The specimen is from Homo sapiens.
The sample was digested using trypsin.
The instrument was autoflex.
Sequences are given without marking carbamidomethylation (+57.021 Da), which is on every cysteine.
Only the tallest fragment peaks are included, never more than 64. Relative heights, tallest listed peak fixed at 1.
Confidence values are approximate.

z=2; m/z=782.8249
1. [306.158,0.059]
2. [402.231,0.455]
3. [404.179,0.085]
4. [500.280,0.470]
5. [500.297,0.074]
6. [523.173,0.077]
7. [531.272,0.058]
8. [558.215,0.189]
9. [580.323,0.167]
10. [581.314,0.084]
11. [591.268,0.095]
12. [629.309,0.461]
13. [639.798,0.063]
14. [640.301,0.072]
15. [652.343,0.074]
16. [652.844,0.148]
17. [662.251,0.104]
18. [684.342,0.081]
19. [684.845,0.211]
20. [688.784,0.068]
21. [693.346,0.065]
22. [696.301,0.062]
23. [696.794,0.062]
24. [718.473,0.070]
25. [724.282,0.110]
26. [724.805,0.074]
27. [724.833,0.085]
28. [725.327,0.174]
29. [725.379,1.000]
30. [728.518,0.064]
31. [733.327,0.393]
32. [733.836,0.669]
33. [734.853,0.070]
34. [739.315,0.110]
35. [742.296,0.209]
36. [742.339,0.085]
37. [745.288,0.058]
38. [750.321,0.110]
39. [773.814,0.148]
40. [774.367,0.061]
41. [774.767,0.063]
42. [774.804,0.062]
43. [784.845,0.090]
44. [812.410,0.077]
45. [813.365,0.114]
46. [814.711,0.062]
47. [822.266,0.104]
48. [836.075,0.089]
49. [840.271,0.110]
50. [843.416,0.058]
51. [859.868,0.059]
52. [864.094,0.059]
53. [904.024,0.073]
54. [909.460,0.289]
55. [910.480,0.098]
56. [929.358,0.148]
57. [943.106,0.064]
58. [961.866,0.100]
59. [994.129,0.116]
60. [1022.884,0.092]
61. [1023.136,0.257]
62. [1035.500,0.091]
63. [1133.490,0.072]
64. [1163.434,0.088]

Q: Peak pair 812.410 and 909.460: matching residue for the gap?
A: The separation is 97.050, consistent with proline (P) at residue mass 97.053.

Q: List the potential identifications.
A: STNEGS(+79.97)PSPPEPTGK 99%

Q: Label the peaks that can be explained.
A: 402.231: y_4 | 531.272: y_5 | 558.215: b_6-H3PO4 | 639.798: y_13-H3PO4++ | 640.301: y_13-H3PO4++ M+1 | 688.784: y_13++ | 725.379: y_7 | 733.836: parent-H3PO4++ | 739.315: y_14++ | 742.296: b_8-H3PO4 | 773.814: parent-H2O++ | 812.410: y_8 | 822.266: b_8-H2O | 840.271: b_8 | 909.460: y_9 | 1035.500: y_11-H3PO4 | 1133.490: y_11 | 1163.434: b_11